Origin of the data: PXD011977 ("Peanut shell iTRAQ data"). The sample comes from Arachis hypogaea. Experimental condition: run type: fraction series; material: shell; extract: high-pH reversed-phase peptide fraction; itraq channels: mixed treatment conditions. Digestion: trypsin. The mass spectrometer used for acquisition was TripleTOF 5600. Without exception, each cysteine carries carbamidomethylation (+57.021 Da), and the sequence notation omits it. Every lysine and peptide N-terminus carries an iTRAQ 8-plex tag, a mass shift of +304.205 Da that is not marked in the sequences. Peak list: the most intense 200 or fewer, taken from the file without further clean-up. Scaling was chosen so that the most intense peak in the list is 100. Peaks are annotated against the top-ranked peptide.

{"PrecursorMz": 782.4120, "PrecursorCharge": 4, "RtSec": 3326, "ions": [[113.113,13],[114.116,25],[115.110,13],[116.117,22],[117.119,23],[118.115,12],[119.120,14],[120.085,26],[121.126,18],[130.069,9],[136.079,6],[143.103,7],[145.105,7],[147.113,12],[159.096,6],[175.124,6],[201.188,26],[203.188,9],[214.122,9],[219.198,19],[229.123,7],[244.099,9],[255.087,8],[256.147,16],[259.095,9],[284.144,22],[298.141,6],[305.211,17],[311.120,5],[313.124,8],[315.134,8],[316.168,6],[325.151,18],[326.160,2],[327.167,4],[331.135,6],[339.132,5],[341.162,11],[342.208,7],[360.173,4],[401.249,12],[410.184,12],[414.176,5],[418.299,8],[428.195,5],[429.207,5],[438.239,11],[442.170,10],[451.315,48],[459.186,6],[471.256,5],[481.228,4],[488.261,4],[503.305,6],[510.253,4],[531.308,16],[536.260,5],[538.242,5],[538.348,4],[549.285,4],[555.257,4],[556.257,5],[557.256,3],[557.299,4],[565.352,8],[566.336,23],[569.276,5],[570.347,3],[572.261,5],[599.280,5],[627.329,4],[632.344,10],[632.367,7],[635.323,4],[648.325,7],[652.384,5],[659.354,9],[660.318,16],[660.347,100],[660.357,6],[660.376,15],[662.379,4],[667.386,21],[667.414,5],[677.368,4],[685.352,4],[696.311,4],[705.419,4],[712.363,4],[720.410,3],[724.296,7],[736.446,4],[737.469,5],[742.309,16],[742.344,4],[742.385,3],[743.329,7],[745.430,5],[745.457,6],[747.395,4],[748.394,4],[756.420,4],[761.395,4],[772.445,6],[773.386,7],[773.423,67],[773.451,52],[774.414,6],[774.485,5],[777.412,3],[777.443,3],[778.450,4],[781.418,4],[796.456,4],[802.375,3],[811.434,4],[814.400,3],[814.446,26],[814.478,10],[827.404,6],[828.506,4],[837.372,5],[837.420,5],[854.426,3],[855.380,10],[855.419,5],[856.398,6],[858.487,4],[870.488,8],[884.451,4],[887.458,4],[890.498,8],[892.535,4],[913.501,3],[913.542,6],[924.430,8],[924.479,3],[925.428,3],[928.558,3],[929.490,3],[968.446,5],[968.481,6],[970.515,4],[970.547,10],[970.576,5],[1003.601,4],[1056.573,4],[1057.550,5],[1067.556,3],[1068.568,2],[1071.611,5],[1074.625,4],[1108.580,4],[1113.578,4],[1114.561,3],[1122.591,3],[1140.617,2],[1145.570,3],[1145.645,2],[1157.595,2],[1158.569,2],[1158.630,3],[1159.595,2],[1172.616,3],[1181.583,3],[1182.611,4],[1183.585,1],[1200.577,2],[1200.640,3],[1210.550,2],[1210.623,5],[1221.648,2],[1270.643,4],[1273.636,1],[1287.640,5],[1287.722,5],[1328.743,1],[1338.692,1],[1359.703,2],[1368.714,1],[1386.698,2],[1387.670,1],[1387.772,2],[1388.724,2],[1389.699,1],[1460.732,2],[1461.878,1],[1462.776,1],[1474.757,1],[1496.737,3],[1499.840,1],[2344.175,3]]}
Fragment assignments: 113.113: tag reporter, 114.116: tag reporter, 115.110: tag reporter, 116.117: tag reporter, 117.119: tag reporter, 118.115: tag reporter, 119.120: tag reporter, 305.211: tag ion, 331.135: internal-WGS, 451.315: y_1, 503.305: a_2, 531.308: b_2, 566.336: y_2, 632.367: a_3, 635.323: y_9-H2O(2+), 660.347: b_3, 667.386: y_3, 685.352: y_10-NH3(2+), 745.430: a_4, 773.423: b_4, 796.456: y_4-H2O, 814.446: y_4, 870.488: b_5, 913.542: y_5, 970.547: y_6, 1056.573: b_6, 1071.611: y_7, 1113.578: b_7, 1140.617: y_8-H2O, 1158.630: y_8, 1182.611: b_8-H2O, 1270.643: y_9-NH3, 1287.640: y_9, 1368.714: y_10-H2O, 1496.737: b_12-H2O, 1499.840: y_11
ID: PEEIPWGSAGADIIVESTGVFTDK - 99%
Calculated mass: 3125.6382 Da; Mass error: -6.2 ppm; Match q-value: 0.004; Precursor neutral mass: 3125.619 Da; Stretches of unproven order: P1-E2, S8-I13, I14-V15